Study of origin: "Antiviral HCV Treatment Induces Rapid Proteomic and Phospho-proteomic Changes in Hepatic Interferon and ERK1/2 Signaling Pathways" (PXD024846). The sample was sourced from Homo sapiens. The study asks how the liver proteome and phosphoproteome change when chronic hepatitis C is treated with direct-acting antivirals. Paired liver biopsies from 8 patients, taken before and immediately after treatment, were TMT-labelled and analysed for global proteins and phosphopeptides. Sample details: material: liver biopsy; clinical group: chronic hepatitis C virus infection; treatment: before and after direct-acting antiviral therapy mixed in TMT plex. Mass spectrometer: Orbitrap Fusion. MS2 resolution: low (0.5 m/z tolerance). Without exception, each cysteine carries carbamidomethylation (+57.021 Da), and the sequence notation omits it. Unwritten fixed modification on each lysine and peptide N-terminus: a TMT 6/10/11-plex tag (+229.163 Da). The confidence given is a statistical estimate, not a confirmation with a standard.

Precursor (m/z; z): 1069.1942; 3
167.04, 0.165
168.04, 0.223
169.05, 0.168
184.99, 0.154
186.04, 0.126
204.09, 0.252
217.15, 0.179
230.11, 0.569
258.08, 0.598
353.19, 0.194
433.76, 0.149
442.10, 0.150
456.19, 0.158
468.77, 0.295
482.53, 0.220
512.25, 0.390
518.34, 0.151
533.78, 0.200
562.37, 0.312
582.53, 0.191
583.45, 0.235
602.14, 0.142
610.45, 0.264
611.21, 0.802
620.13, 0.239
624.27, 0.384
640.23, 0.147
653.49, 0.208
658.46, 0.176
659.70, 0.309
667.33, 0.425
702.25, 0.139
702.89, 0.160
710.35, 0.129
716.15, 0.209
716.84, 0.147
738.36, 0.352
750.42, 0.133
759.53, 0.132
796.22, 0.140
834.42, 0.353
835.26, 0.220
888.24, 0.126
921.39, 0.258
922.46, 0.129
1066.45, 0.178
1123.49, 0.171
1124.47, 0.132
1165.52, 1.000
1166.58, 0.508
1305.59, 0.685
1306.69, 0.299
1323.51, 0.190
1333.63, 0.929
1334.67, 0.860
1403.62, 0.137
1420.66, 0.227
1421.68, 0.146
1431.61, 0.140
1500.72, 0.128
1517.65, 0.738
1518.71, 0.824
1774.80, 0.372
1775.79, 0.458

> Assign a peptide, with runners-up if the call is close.
RGS[Phospho]GAPEAEGPLPCPSPAPFSPLPAPSPR (0.99)

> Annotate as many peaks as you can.
433.76 b7-H3PO4++; 456.19 y4+; 482.53 b7++; 512.25 b3-H3PO4+; 518.34 b8++; 533.78 b9-H3PO4++; 562.37 b10-H3PO4++; 583.45 y11++; 611.21 b10++ or b11-H3PO4++; 624.27 y6+; 640.23 b5-H3PO4+; 659.70 b11++; 716.15 b13-H3PO4++ or b12++; 738.36 b5+; 750.42 y15-H2O++; 759.53 y15++; 834.42 y8+; 888.24 y17++ or b16-H3PO4++; 921.39 y9+; 922.46 y9+ isotope; 1066.45 b9-H3PO4+; 1123.49 b10-H3PO4+; 1124.47 b10-H3PO4+ isotope; 1165.52 y11+; 1166.58 y11+ isotope; 1333.63 y13+; 1334.67 y13+ isotope; 1403.62 a12+ or y14-NH3+; 1420.66 y14+; 1421.68 y14+ isotope; 1431.61 b12+; 1500.72 y15-NH3+ or a13+; 1517.65 y15+; 1518.71 y15+ isotope; 1774.80 y17+; 1775.79 y17+ isotope

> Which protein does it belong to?
Calcium/calmodulin-dependent protein kinase type II subunit beta (CAMK2B, Q13554), residues 421 to 449.

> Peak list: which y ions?
y4, y6, y8, y9, y11, y13, y14, y15 and y17.

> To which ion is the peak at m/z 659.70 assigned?
The ion b11++ accounts for m/z 659.70: the first 11 residues (RGSGAPEAEGP), charge 2+.